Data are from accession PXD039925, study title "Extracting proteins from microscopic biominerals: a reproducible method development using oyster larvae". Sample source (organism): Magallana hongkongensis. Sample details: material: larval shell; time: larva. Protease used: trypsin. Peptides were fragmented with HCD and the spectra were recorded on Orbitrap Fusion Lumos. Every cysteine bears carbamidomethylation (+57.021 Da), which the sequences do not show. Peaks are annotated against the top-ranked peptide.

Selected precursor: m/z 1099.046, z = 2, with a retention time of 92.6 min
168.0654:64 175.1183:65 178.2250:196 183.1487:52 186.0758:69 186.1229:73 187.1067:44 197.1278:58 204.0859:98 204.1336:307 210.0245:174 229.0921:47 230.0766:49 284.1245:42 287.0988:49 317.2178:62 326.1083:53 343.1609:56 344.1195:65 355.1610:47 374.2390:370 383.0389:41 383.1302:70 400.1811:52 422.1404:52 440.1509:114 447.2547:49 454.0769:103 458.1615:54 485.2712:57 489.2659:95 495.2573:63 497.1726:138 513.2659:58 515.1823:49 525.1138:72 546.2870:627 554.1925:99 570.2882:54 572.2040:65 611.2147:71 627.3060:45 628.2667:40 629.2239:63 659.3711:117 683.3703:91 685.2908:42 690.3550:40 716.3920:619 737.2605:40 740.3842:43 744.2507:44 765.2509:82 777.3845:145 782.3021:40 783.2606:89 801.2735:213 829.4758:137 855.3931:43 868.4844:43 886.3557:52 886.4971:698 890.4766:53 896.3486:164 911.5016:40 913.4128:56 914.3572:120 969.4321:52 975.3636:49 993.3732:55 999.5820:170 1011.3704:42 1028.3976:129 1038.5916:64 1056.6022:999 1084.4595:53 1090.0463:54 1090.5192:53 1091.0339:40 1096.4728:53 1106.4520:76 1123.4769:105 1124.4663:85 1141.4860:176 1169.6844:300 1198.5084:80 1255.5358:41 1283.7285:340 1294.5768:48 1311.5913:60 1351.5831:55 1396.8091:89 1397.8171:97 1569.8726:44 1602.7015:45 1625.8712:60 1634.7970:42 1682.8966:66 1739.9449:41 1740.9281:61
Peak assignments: y2+ = 204.1336 | y3+ = 317.2178 | y4+ = 374.2390 | y5+ = 489.2659 | y6+ = 546.2870 | y7+ = 659.3711 | y8+ = 716.3920 | y9+ = 829.4758 | y10+ = 886.4971 | y11+ = 999.5820 | y12+ = 1056.6022 | y13+ = 1169.6844 | y14+ = 1283.7285 | y15+ = 1396.8091 | y18+ = 1625.8712 | y19+ = 1682.8966 | b3+ = 230.0766 | b4+ = 287.0988 | b5+ = 344.1195 | b7+ = 458.1615 | b8+ = 515.1823 | b9+ = 572.2040 | b10+ = 629.2239 | b12+ = 801.2735 | b13+ = 914.3572 | b14+ = 1028.3976 | b15+ = 1141.4860 | b16+ = 1198.5084 | b17+ = 1311.5913 | y2-H2O+ = 186.1229 | y2-NH3+ = 187.1067 | y10-H2O+ = 868.4844 | y12-H2O+ = 1038.5916 | b5-H2O+ = 326.1083 | b6-H2O+ = 383.1302 | b7-H2O+ = 440.1509 | b8-H2O+ = 497.1726 | b9-H2O+ = 554.1925 | b10-H2O+ = 611.2147 | b12-H2O+ = 783.2606 | b13-H2O+ = 896.3486 | b14-NH3+ = 1011.3704 | b15-H2O+ = 1123.4769 | b15-NH3+ = 1124.4663 | b18-NH3+ = 1351.5831 | prec-H2O++ = 1090.0463 | int(GGGG) = 229.0921 | int(DIN) = 343.1609 | int(GDIN) = 400.1811 | y15+ iso1 = 1397.8171
Best match: GN[Deamidated]GGGGGGGGGDINIGLGLGIGDGIGK
Confidence: 95%
Chemical formula: C90H149N29O35 | Calculated mass: 2196.0771 Da | Intensity explained: 72% | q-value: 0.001 | Order not shown by the fragments: G1-G3, G11-D12, G26-K27